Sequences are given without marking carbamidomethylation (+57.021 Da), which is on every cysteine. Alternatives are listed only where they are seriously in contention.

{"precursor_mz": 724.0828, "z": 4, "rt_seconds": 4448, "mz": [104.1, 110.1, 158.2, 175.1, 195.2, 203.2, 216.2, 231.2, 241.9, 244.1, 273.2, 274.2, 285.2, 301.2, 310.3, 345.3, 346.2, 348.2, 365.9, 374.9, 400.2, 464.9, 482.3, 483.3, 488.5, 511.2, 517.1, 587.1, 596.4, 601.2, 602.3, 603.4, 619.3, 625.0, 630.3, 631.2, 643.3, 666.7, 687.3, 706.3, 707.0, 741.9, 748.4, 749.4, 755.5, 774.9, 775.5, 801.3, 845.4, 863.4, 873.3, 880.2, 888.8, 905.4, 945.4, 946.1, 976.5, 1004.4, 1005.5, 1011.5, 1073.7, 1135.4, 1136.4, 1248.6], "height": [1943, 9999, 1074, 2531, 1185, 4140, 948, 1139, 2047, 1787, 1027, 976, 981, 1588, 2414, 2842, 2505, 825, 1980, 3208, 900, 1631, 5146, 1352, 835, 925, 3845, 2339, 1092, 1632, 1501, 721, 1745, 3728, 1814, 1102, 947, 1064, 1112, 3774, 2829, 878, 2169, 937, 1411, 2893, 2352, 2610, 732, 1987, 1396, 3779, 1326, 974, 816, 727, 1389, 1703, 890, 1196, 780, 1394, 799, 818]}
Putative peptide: MVDFHGWMMPLHYGSQLDEHHAVR
Match confidence: almost certain
Molecular formula: C129H185N37O34S3
Theoretical neutral mass: 2892.3047 Da
Backbone bonds with an ion: 19 of 23
Precursor neutral mass: 2892.302 Da
Order taken from the database: M1-V2, D3-F4, P10-L11, S15-Q16
Peaks accounted for: H immonium at 110.1; y4+ at 482.3; a2+ at 203.2; y13+++ at 517.1; y15++ at 880.2; y12++ at 706.3; y11++ at 625.0; y6++ at 374.9; y13++ at 774.9; y3+ at 345.3; y20+++ at 801.3; y1+ at 175.1; y5++ at 310.3; y6+ at 748.4; y4++ at 241.9; y7+ at 863.4; M immonium at 104.1; b5+ at 630.3; y5+ at 619.3; b8+ at 1004.4; y19+++ at 755.5; b7+ at 873.3; b9+ at 1135.4; y8+ at 976.5; y4+ isotope at 483.3; y22+++ at 888.8; b2+ at 231.2; b6+ at 687.3; y10++ at 596.4; y1-NH3+ at 158.2; y2+ at 274.2; y6+ isotope at 749.4; b8+ isotope at 1005.5; b12++ at 741.9; y11+ at 1248.6; y16++ at 945.4; b9+ isotope at 1136.4; b18++ at 1073.7

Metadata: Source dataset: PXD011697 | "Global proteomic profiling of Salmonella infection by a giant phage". Species of origin: Salmonella phage SPN3US. Recorded for this sample: material: cells; medium: M9CA medium with glucose. The proteins were cleaved with trypsin. Instrument for these spectra: Orbitrap Fusion Lumos. MS2 resolution: low (0.5 m/z tolerance).